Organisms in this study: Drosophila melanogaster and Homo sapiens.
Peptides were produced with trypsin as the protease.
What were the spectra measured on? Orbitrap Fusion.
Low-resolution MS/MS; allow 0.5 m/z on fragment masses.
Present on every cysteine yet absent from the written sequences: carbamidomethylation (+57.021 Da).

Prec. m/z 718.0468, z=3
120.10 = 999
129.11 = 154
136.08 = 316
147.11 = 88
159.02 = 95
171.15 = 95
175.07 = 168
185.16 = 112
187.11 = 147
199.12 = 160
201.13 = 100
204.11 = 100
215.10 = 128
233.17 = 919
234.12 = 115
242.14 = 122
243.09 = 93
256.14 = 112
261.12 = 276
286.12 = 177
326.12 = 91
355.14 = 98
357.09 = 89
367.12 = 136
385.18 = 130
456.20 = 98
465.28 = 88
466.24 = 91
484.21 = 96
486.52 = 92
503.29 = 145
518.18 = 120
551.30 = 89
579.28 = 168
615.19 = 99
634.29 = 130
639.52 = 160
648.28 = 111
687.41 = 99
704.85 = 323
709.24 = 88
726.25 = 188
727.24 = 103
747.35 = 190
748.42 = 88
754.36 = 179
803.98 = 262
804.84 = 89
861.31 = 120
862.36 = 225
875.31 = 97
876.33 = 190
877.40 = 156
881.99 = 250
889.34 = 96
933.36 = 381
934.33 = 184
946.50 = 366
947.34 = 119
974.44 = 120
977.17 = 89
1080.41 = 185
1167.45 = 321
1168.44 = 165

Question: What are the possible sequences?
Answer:
* FLEGVVVLQSFADEDSLKR [99%]

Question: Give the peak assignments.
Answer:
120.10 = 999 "F immonium"
129.11 = 154 "unassigned"
136.08 = 316 "unassigned"
147.11 = 88 "unassigned"
159.02 = 95 "unassigned"
171.15 = 95 "unassigned"
175.07 = 168 "y1"
185.16 = 112 "unassigned"
187.11 = 147 "unassigned"
199.12 = 160 "unassigned"
201.13 = 100 "unassigned"
204.11 = 100 "unassigned"
215.10 = 128 "unassigned"
233.17 = 919 "a2"
234.12 = 115 "unassigned"
242.14 = 122 "unassigned"
243.09 = 93 "unassigned"
256.14 = 112 "unassigned"
261.12 = 276 "b2"
286.12 = 177 "y2-NH3"
326.12 = 91 "unassigned"
355.14 = 98 "unassigned"
357.09 = 89 "unassigned"
367.12 = 136 "unassigned"
385.18 = 130 "unassigned"
456.20 = 98 "unassigned"
465.28 = 88 "unassigned"
466.24 = 91 "unassigned"
484.21 = 96 "b9-H2O++"
486.52 = 92 "unassigned"
503.29 = 145 "y4"
518.18 = 120 "unassigned"
551.30 = 89 "unassigned"
579.28 = 168 "unassigned"
615.19 = 99 "unassigned"
634.29 = 130 "unassigned"
639.52 = 160 "unassigned"
648.28 = 111 "y11++"
687.41 = 99 "unassigned"
704.85 = 323 "y12++"
709.24 = 88 "unassigned"
726.25 = 188 "unassigned"
727.24 = 103 "unassigned"
747.35 = 190 "y6"
748.42 = 88 "y6 isotope"
754.36 = 179 "y13++"
803.98 = 262 "y14++"
804.84 = 89 "unassigned"
861.31 = 120 "unassigned"
862.36 = 225 "y7"
875.31 = 97 "unassigned"
876.33 = 190 "unassigned"
877.40 = 156 "unassigned"
881.99 = 250 "y16++"
889.34 = 96 "unassigned"
933.36 = 381 "y8"
934.33 = 184 "y8 isotope"
946.50 = 366 "y17++"
947.34 = 119 "unassigned"
974.44 = 120 "unassigned"
977.17 = 89 "unassigned"
1080.41 = 185 "y9"
1167.45 = 321 "y10"
1168.44 = 165 "y10 isotope"

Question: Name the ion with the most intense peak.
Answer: The peak at m/z 120.10 is assigned to F immonium, which represents the immonium ion of phenylalanine.